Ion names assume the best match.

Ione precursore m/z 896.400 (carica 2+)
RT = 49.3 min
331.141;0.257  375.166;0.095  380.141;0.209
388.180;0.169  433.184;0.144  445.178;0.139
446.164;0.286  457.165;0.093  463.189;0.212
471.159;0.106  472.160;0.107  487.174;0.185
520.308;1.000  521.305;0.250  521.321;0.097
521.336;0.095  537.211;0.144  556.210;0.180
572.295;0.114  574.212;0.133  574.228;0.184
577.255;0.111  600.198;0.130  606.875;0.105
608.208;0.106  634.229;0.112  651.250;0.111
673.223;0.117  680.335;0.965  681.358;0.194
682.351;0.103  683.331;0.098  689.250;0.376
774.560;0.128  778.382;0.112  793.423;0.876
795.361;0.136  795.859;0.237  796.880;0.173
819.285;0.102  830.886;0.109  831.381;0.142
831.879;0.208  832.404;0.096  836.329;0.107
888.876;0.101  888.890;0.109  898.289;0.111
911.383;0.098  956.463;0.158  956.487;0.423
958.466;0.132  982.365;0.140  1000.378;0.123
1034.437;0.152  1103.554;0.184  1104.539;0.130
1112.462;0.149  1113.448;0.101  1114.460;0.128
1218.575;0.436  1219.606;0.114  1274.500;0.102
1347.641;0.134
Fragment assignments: y4 at 520.308 | y5 +C(+57.02) at 680.335 | y6 +L at 793.423 | y7 +Y at 956.487 | y8 +F at 1103.554 | y9 +D at 1218.575 | y12++ +QDQ at 795.361 | y13++ +A at 830.886 | b3 +MAQ at 331.141 | b4 +D at 446.164 | b5 +Q at 574.228 | b6 +D at 689.250 | b7 +F at 836.329 | b9 +YL at 1112.462 | b5-H2O at 556.210 | b7-NH3 at 819.285 | b8-NH3 at 982.365 | internal QDQD at 487.174 | y12++ isotope at 795.859 | y13++ isotope at 831.381 | y13++ 2nd isotope at 831.879
Proposed sequence: MAQDQDFYLC(+57.02)PIYK (high, 99%)
PTMs: carbamidomethylation on C10; Intensity explained: 55%; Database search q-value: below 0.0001; Observed mass: 1790.785 Da; Order not shown by the fragments: P11-K14

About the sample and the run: Protein cleavage by trypsin. Which instrument? timsTOF Pro.